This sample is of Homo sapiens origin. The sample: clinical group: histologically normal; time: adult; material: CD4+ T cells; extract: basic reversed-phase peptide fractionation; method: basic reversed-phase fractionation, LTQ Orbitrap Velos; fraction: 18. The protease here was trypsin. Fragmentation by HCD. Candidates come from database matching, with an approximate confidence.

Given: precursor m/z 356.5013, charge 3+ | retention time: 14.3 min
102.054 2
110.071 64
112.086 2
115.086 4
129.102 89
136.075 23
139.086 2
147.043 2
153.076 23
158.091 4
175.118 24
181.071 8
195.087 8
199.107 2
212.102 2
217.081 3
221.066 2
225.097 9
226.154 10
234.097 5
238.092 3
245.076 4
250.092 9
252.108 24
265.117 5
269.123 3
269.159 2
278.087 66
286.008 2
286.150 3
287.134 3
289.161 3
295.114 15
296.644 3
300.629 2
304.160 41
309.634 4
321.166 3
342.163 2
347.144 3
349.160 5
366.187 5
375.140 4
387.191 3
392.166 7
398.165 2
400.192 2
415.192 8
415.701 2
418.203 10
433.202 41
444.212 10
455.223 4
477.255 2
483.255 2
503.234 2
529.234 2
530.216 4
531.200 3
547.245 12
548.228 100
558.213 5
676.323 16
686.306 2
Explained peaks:
| m/z | ion |
|---|---|
| 102.054 | imm E |
| 110.071 | imm H |
| 112.086 | imm R-NH3 |
| 153.076 | a1 |
| 158.091 | y1-NH3 |
| 175.118 | y1 |
| 181.071 | b1 |
| 212.102 | internal-GGP |
| 217.081 | internal-DE-CO |
| 226.154 | internal-PK |
| 238.092 | b2 |
| 245.076 | internal-DE |
| 286.150 | y2-H2O |
| 287.134 | y2-NH3 |
| 295.114 | b3 |
| 304.160 | y2 |
| 309.634 | b6-NH3²⁺ |
| 387.191 | y6²⁺ |
| 392.166 | b4 |
| 415.192 | y3-H2O |
| 415.701 | y7²⁺ |
| 433.202 | y3 |
| 444.212 | y8²⁺ |
| 503.234 | b5-NH3 |
| 530.216 | y4-H2O |
| 531.200 | y4-NH3 |
| 548.228 | y4 |
| 676.323 | y5 |
Candidate sequences:
1) (carb)-HGGPKDEER (0.99)
Elemental formula: C42H66N16O17; Precursor mass error: +2.7 ppm; Explained intensity: 55%; Bond coverage: 8 of 8; Protein: Superoxide dismutase [Cu-Zn] (SOD1, P00441); Position in protein: 72-80